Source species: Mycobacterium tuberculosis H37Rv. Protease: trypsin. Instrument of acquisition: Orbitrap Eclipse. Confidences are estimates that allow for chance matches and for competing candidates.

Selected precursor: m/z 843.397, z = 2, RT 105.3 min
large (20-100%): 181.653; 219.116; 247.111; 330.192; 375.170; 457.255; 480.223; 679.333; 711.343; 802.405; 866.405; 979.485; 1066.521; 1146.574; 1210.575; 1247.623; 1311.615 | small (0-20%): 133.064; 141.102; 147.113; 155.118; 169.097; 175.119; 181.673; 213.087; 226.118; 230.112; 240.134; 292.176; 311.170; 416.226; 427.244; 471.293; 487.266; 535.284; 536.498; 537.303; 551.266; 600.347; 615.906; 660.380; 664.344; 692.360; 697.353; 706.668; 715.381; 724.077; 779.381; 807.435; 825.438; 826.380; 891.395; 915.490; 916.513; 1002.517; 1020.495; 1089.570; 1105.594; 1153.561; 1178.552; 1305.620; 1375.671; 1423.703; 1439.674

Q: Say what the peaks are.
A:
| m/z | ion |
|---|---|
| 175.119 | y1 +R |
| 480.223 | y4 +SAM(+15.99) |
| 551.266 | y5 +A |
| 664.344 | y6 +L |
| 866.405 | y8 +SD |
| 979.485 | y9 +L |
| 1066.521 | y10 +S |
| 1153.561 | y11 +S |
| 1210.575 | y12 +G |
| 1311.615 | y13 +T |
| 1439.674 | y14 +Q |
| 247.111 | b2 +M(+15.99)V |
| 375.170 | b3 +Q |
| 416.226 | y4-CH4SO |
| 487.266 | y5-CH4SO |
| 600.347 | y6-CH4SO |
| 802.405 | y8-CH4SO |
| 915.490 | y9-CH4SO |
| 1002.517 | y10-CH4SO |
| 1146.574 | y12-CH4SO |
| 1247.623 | y13-CH4SO |
| 711.343 | y14-H2O 2+ |
| 311.170 | b3-CH4SO |
| 219.116 | a2 |
| 230.112 | internal-ASA |

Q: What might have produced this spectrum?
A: M(+15.99)VQTGSSLSDLASAM(+15.99)R - confident, 99%

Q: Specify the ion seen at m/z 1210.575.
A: The ion at m/z 1210.575 is y12, corresponding to the last 12 residues (GSSLSDLASAMR), charge 1+.